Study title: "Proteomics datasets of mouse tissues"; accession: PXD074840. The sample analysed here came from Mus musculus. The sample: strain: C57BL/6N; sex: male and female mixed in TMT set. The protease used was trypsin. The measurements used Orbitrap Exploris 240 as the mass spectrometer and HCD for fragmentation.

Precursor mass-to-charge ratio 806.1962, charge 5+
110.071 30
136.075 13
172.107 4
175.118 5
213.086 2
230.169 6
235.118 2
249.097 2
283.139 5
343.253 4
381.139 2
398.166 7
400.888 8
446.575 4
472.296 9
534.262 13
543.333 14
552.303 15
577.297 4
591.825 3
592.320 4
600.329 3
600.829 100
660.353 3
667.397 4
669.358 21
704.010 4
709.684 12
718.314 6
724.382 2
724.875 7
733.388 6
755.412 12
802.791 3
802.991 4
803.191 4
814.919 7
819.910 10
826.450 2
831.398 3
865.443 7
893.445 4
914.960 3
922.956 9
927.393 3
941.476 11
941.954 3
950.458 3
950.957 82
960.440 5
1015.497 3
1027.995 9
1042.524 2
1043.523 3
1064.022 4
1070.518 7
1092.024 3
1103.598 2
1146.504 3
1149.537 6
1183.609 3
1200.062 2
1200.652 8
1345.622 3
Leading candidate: (+229.16)-LEAPDADELPRSDFDPGQDTYQHPPK(+229.16)DSSGQR
How sure: firm, 99%
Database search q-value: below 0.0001
Protein match: Aconitate hydratase, mitochondrial (Aco2, Q99KI0)
Residues: 524-555
Protein's organism: Mus musculus
Stretches of unproven order: P4-D5, P10-D13, P25-D27, S28-Q31
Annotation: 110.071 immonium H | 136.075 immonium Y | 175.118 y1+ | 213.086 internal PD | 230.169 cleaved tag | 235.118 internal HP | 283.139 internal PGQ | 343.253 b1+ | 398.166 internal DPGQ | 400.888 y9+++ | 446.575 y10+++ | 472.296 b2+ | 534.262 y5+ | 543.333 b3+ | 552.303 y8++ | 577.297 y13+++ | 591.825 y9-H2O++ | 592.320 y9-NH3++ | 600.829 y9++ | 660.353 y10-H2O++ | 667.397 internal PPK(+229.16)D | 669.358 y10++ | 709.684 y17+++ | 718.314 internal PRSDFD | 724.382 y11-H2O++ | 724.875 y11-NH3++ | 733.388 y11++ | 755.412 b5+ | 802.791 p-NH3^5 | 802.991 p-NH3^5 isotope | 803.191 p-NH3^5 2nd isotope | 814.919 y12++ | 819.910 b13++ | 826.450 b6+ | 865.443 y13++ | 893.445 b14++ | 922.956 y14++ | 941.476 b7+ | 941.954 b15-H2O++ | 950.957 b15++ | 1015.497 y16++ | 1027.995 b17++ | 1042.524 a8+ | 1043.523 a8+ isotope | 1064.022 y17++ | 1070.518 b8+ | 1092.024 b18++ | 1103.598 y8+ | 1149.537 b19++ | 1183.609 b9+ | 1200.062 b20++ | 1200.652 y9+ | 1345.622 b22++